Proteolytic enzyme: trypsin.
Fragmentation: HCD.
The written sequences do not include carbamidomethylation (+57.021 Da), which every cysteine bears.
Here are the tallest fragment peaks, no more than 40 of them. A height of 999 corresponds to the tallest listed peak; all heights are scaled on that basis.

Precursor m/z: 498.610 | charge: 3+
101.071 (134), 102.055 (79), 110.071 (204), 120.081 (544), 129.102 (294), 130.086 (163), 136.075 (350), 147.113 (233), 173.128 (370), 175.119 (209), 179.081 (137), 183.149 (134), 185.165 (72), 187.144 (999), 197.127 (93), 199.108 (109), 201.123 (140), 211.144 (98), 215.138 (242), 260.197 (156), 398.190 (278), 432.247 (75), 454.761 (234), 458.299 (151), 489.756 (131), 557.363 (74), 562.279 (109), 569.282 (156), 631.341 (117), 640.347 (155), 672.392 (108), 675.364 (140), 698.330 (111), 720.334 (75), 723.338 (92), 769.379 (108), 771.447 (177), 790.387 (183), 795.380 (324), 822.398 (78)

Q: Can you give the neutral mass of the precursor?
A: 1492.808 Da = 3 × (m/z − 1.00728).

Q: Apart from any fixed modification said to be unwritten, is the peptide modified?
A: None to report.

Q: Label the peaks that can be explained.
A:
147.113 y1 +K
260.197 y2 +L
458.299 y4 +PT
557.363 y5 +V
672.392 y6 +D
454.761 y8++ +HV
640.347 y11++ +EIE
215.138 b2 +TI
129.102 y1-H2O
130.086 y1-NH3
631.341 y11-H2O++
197.127 b2-H2O
187.144 a2
199.108 int. PT
102.055 E immonium
110.071 H immonium

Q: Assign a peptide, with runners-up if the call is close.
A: TIEIEHVDVPTLK
Match probability: 99%

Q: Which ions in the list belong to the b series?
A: b2.

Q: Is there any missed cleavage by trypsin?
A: None.

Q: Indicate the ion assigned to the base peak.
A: The peak at m/z 187.144 is the ion a2, which here means the first 2 residues (TI), charge 1+, minus CO.

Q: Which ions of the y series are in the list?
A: y1, y2, y4, y5, y6, y8 and y11.